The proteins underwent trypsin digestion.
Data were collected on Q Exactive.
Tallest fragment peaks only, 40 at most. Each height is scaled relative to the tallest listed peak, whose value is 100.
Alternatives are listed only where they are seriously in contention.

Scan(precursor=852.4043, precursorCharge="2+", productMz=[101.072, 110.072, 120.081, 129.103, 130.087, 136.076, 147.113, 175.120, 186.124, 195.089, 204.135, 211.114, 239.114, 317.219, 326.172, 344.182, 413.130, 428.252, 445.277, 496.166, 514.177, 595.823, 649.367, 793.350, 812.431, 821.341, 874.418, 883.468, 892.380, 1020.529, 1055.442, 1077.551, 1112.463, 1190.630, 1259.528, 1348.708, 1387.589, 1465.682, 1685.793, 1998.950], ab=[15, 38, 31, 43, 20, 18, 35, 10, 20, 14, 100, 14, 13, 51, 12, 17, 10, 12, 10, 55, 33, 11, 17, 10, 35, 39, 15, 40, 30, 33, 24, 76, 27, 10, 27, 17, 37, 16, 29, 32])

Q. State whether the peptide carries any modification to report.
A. Yes, the following: cyclisation to pyroglutamate on the N-terminus.

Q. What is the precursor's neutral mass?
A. Result 1702.794 Da; calc: (m/z − 1.00728) × 2.

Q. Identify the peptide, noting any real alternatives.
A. [Gln->pyro-Glu]-QEDGTIGHAYGFQLGK
Certainty: 0.99
Next best: -

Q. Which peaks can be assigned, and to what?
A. y2 (204.135); y10 (1077.551); b5-H2O (496.166); y3 (317.219); y1-H2O (129.103); y8 (883.468); b8 (821.341); Imm-H (110.072); b13 (1387.589); y1 (147.113); y7 (812.431); y9 (1020.529); b5 (514.177); Imm-F (120.081); b9 (892.380); b12 (1259.528); b11 (1112.463); b10 (1055.442); y1-NH3 (130.087); y2-H2O (186.124); Imm-Y (136.076); y6 (649.367); y13 (1348.708); Imm-Q (101.072); internal GH (195.089); y4-NH3 (428.252); y11++ (595.823); y11 (1190.630); b4 (413.130); a8 (793.350); y4 (445.277)

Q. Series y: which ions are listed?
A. y1, y2, y3, y4, y6, y7, y8, y9, y10, y11 and y13.

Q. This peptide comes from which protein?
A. Thymidylate synthase 1 (thyA1, P0CI79), residues 99 to 114; the same sequence is also encoded elsewhere (other genes: 1).

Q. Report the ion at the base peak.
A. It is y2 at m/z 204.135: the last 2 residues (GK), charge 1+.

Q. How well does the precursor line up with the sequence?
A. The mass error is -0.6 ppm, as the calculated m/z is 852.4048.